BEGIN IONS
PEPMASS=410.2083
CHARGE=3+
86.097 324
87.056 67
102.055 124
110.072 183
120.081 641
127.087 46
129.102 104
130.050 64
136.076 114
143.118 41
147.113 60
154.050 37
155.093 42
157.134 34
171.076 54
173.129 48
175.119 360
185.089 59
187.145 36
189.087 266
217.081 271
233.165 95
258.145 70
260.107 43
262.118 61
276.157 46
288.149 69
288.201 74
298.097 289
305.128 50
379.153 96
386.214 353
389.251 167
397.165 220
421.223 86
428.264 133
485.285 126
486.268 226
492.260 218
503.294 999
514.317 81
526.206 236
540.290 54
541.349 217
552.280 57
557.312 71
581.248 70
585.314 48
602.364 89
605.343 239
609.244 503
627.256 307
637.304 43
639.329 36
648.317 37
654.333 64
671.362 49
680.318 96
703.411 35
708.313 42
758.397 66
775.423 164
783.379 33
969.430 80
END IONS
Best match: HC[Carbamidomethyl]VETVNTIR (confidence 0.99)
Modifications: carbamidomethylation on C2
Elemental formula: C50H85N17O17S
Calculated monoisotopic mass: 1227.6030 Da
Error: +0.1 ppm
Bond coverage: 8 of 9
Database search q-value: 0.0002
Precursor neutral mass: 1227.603 Da
Stretches of unproven order: H1-C2
Marked peaks:
175.119 → y1
288.201 → y2
389.251 → y3
503.294 → y4
602.364 → y5
703.411 → y6
298.097 → b2
397.165 → b3
526.206 → b4
627.256 → b5
485.285 → y4-H2O
486.268 → y4-NH3
379.153 → b3-H2O
609.244 → b5-H2O
305.128 → b5-H2O^2+
708.313 → b6-H2O
260.107 → int(C[Carbamidomethyl]V)
86.097 → imm. L/I
87.056 → imm. N
102.055 → imm. E
110.072 → imm. H

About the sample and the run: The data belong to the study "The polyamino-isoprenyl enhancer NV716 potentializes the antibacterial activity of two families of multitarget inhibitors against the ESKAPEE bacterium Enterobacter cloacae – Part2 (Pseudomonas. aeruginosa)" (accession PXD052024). The origin of the sample is Pseudomonas aeruginosa BWHPSA046. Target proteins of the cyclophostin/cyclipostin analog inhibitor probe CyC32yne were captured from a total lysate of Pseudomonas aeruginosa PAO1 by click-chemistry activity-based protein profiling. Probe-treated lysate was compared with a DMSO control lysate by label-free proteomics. Sample conditions: strain: PAO1; material: total cell lysate; extract: streptavidin enrichment of desthiobiotin-clicked proteins. Proteins were subjected to digestion with trypsin. MS/MS acquired on Q Exactive Plus. Charge deconvolution was applied to those fragments whose charge was readable.